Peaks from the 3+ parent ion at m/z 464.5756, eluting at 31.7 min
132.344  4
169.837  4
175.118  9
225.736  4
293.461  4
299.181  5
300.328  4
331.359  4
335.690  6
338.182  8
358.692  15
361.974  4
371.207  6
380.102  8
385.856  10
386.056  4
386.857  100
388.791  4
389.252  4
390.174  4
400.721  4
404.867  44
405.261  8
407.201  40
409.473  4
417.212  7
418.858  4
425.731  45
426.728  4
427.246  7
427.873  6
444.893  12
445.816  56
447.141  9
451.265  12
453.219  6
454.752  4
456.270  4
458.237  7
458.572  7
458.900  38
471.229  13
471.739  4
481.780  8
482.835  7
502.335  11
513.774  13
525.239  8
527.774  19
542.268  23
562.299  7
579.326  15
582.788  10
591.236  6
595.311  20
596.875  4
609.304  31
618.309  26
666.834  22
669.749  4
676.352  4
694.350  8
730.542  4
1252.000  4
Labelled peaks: 175.118 (y1) | 338.182 (y2) | 451.265 (y3) | 579.326 (y4) | 694.350 (y5) | 425.731 (y6²⁺) | 582.788 (y9²⁺) | 618.309 (y10²⁺) | 299.181 (b3) | 427.246 (b4) | 542.268 (b5) | 407.201 (b7²⁺) | 471.229 (b8²⁺) | 527.774 (b9²⁺) | 609.304 (b10²⁺) | 562.299 (y4-NH3) | 417.212 (y6-NH3²⁺) | 525.239 (b5-NH3) | 458.572 (p-H2O³⁺) | 458.900 (p-NH3³⁺)
Best candidate: RAAQDRDQIYR - 99%
PTMs: none
Theoretical neutral mass: 1390.7066 Da
Explained intensity: 42%
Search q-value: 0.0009
Source protein: Transformer-2 protein homolog beta (TRA2B, P62995)
Residues: 251-261
Species: Homo sapiens
Order not fixed by the main ion series: none

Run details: Sample: Homo sapiens. Sample details: material: peripheral blood mononuclear cells; clinical group: acute myeloid leukemia; extract: HLA-bound peptides (immunoprecipitation). No protease step here; the peptides were measured undigested. Fragmentation mode: CID.